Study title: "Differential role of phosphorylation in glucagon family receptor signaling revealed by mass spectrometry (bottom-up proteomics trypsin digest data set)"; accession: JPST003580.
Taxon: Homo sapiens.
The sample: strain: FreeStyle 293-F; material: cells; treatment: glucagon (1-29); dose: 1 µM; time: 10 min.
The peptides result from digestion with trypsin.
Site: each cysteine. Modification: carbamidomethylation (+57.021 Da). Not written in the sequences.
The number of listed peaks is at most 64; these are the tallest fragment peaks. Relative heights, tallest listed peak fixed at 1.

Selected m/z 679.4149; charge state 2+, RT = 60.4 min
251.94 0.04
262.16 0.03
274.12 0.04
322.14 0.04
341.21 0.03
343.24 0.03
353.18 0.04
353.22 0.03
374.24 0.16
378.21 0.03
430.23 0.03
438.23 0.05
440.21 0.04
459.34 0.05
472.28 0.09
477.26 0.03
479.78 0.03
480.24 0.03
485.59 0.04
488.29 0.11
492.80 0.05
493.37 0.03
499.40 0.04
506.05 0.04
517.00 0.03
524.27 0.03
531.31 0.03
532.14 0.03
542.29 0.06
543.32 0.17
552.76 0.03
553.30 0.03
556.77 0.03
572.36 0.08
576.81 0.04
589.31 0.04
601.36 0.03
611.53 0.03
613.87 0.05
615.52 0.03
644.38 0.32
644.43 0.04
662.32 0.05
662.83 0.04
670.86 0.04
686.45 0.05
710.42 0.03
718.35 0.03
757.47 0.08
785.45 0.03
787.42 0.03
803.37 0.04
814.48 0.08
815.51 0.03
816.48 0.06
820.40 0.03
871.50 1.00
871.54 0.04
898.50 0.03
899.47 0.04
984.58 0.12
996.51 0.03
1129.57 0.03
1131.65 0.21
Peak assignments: 472.28 y4, 543.32 y5, 644.38 y6, 757.47 y7, 814.48 y8, 871.50 y9, 984.58 y10, 492.80 y10++, 1131.65 y11, 374.24 b3, 601.36 b6, 815.51 b8, 613.87 y12-H2O++
Sequence: ILFIGGITAPTVR (secure)
Modifications: none; Chemical formula: C64H108N16O16; Calculated mass: 1356.8129 Da; Explained intensity: 54%; Bond coverage: 8 of 12; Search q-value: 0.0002; Species: Homo sapiens; Observed mass: 1356.815 Da